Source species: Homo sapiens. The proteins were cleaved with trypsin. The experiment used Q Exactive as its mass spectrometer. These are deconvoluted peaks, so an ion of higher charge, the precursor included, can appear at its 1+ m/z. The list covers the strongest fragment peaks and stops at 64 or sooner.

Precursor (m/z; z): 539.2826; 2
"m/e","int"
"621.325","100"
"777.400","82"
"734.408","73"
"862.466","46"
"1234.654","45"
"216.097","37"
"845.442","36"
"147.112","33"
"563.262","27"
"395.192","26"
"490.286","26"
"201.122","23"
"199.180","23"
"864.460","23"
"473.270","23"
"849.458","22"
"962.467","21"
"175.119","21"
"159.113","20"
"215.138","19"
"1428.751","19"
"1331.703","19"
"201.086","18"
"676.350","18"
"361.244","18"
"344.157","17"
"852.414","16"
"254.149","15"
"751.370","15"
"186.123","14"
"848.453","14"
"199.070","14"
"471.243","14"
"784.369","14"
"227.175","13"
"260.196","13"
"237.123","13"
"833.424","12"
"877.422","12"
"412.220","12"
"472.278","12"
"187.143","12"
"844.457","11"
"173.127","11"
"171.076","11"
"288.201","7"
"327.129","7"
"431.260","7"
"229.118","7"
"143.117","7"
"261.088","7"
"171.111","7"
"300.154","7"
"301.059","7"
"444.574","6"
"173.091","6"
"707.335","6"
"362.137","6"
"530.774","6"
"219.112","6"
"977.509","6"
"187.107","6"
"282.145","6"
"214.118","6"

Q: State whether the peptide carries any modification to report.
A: The answer is no.

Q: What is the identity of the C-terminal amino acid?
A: Lysine, written K.

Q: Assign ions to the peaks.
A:
147.11	y1
260.20	y2
361.24	y3
490.29	y4
621.33	y5
734.41	y6
862.47	y7
216.10	b2
344.16	b3
472.28	y4-H2O
844.46	y7-H2O
845.44	y7-NH3
199.07	b2-NH3
327.13	b3-NH3
530.77	prec-NH3++
362.14	internal MET

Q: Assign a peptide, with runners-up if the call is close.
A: TNQLMETLK
Confidence in the match: 99%

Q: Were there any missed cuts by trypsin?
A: No missed cleavages.

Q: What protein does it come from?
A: Golgin subfamily B member 1 (GOLGB1, Q14789), residues 2438 to 2446.

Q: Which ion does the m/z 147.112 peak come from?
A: The signal at m/z 147.112 is annotated y1: the last residue (K), charge 1+.

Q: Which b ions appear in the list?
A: b2 and b3.